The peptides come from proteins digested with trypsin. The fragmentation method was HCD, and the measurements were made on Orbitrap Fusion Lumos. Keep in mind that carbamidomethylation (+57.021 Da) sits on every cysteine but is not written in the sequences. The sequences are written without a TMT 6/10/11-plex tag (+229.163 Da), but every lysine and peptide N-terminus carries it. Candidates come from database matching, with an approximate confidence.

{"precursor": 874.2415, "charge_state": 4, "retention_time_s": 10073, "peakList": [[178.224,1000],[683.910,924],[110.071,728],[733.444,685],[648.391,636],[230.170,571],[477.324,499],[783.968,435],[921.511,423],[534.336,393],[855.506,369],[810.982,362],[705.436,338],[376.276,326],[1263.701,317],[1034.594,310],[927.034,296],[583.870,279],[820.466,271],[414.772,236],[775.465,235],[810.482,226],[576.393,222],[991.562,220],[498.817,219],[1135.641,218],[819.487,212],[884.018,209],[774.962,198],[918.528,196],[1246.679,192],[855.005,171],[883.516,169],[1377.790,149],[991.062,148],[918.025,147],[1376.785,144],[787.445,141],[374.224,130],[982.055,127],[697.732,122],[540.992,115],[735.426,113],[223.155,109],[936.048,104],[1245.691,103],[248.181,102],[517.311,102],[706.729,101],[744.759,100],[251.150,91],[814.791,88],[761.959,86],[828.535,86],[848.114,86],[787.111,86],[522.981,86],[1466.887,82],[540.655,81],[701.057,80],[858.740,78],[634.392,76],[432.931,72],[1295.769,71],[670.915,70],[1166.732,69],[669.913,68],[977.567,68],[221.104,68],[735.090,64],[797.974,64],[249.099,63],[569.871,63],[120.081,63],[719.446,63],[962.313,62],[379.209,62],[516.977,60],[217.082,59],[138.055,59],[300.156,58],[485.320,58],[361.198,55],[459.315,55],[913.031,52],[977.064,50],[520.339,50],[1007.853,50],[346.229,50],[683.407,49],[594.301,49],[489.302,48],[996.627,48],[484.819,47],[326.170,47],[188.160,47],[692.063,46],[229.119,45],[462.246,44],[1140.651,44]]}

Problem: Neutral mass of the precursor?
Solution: 3492.937 Da, the result of (m/z minus 1.00728) times 4.

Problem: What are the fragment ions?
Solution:
376.28  y1
477.32  y2
576.39  y3
705.44  y4
820.47  y5
921.51  y6
1034.59  y7
1135.64  y8
1263.70  y9
1376.79  y10
374.22  b2
828.54  b4
414.77  b4²⁺
996.63  b6
498.82  b6²⁺
534.34  b7²⁺
1166.73  b8
583.87  b8²⁺
1295.77  b9
648.39  b9²⁺
683.91  b10²⁺
733.44  b11²⁺
783.97  b12²⁺
819.49  b13²⁺
855.01  b14²⁺
883.52  b15²⁺
927.03  b16²⁺
991.06  b17²⁺
706.73  b18³⁺
787.11  b20³⁺
459.32  y2-H2O
1245.69  y9-H2O
1246.68  y9-NH3
774.96  b12-H2O²⁺
810.48  b13-H2O²⁺
918.03  b16-H2O²⁺
982.06  b17-H2O²⁺
346.23  a2
217.08  internal TD
223.16  internal HI-CO
229.12  internal VE
251.15  internal HI
300.16  internal AVE
379.21  internal QHI
110.07  immonium H
230.17  whole tag
775.47  b12-H2O²⁺+i
787.45  b20³⁺+i
810.98  b13-H2O²⁺+i
884.02  b15²⁺+i
918.53  b16-H2O²⁺+i
991.56  b17²⁺+i
1377.79  y10+i

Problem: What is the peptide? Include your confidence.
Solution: GSPKPAAVEAVTAAGSQHIQTLTDEVTK (prob. 0.99)